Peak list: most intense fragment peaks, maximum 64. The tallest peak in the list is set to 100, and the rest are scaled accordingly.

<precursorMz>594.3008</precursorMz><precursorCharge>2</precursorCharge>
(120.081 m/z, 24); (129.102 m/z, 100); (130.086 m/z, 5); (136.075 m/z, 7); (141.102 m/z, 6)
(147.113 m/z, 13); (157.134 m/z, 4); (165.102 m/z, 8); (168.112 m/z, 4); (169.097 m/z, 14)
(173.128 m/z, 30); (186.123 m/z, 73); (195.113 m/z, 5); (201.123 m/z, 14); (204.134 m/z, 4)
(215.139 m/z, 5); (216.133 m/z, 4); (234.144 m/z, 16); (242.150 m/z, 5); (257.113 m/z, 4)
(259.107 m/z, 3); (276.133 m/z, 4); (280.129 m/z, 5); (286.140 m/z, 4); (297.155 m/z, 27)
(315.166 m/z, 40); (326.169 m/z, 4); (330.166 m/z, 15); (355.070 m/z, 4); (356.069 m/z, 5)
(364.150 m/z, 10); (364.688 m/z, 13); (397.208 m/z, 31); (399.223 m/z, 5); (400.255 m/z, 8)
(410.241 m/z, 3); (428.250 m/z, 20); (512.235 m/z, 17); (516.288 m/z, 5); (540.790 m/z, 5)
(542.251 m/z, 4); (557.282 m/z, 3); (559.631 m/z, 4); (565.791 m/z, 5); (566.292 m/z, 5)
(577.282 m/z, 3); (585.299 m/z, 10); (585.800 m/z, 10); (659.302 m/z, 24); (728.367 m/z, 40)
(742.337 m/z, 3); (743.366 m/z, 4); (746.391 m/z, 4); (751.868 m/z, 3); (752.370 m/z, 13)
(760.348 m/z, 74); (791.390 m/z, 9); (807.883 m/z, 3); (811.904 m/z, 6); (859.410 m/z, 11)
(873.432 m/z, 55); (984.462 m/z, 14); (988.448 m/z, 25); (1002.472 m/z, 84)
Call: GKEITFDYSK
Match probability: 99%
Modifications: none; Formula: C54H82N12O18; Calculated monoisotopic mass: 1186.5870 Da; Bond coverage: 9 of 9; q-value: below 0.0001; Organism: Enterocloster citroniae; Precursor neutral mass: 1186.587 Da
Matched peaks:
| m/z | ion |
|---|---|
| 120.081 | Imm-F |
| 129.102 | y1-H2O |
| 130.086 | y1-NH3 |
| 136.075 | Imm-Y |
| 147.113 | y1 |
| 168.112 | b2-H2O |
| 169.097 | b2-NH3 |
| 186.123 | b2 |
| 215.139 | int(IT) |
| 216.133 | y2-H2O |
| 234.144 | y2 |
| 297.155 | b3-H2O |
| 315.166 | b3 |
| 364.150 | int(TFD) |
| 397.208 | y3 |
| 400.255 | a4 |
| 410.241 | b4-H2O |
| 428.250 | b4 |
| 512.235 | y4 |
| 565.791 | y9²⁺ |
| 566.292 | y9²⁺ iso1 |
| 585.299 | precursor-H2O²⁺ |
| 585.800 | precursor-H2O²⁺ iso1 |
| 659.302 | y5 |
| 742.337 | y6-H2O |
| 760.348 | y6 |
| 791.390 | b7 |
| 873.432 | y7 |
| 984.462 | y8-H2O |
| 1002.472 | y8 |

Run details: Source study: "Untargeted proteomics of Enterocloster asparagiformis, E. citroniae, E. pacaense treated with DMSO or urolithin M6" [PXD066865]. Experimental condition: material: cell lysate; treatment: vehicle (DMSO); time: 4 h. Proteolytic enzyme: trypsin. The data come from Orbitrap Fusion.